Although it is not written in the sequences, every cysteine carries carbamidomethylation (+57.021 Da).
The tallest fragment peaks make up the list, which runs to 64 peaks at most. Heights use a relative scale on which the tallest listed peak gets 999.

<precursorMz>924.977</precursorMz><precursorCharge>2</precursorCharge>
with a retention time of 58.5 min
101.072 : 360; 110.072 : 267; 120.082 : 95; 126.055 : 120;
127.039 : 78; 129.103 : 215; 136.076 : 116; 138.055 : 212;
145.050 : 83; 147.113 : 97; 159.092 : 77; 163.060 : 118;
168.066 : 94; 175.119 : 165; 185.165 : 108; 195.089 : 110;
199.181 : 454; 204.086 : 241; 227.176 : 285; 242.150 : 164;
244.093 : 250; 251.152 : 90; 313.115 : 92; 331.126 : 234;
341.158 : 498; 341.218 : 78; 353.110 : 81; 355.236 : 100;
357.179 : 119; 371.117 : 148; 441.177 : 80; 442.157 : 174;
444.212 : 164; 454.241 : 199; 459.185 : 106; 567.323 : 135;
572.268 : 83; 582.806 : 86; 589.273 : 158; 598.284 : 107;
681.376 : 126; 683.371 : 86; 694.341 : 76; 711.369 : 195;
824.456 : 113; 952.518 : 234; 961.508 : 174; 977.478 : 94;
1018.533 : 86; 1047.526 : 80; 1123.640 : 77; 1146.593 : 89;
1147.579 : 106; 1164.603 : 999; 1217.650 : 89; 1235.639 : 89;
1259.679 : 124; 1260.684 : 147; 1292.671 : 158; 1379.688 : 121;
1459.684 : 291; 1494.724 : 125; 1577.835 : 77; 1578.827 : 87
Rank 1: LLQDSGAPDGTLNIIHGQ, 0.99
Modified residues: none
Molecular formula: C79H129N23O28
Share of listed intensity explained: 57%
Cleavages seen: 11 of 17
Observed mass: 1847.939 Da
Peak annotations: imm. Q (101.072), imm. H (110.072), int. HG (195.089), a2 (199.181), b2 (227.176), int. LQ (242.150), int. QD (244.093), int. IH (251.152), int. QDS-H2O (313.115), int. QDS (331.126), y3 (341.158), int. LNI (341.218), b3 (355.236), int. LQD (357.179), int. LQDS (444.212), y4 (454.241), y5 (567.323), y11²⁺ (582.806), int. PDGTLN (598.284), y6 (681.376), y9 (952.518), y11-H2O (1146.593), y11-NH3 (1147.579), y11 (1164.603), y12 (1235.639), y13 (1292.671), y14 (1379.688), y15 (1494.724)

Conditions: Species of origin: Homo sapiens. Experimental condition: material: liver tissue; method: LC-MS/MS, Q Exactive HF. Fragmentation = HCD.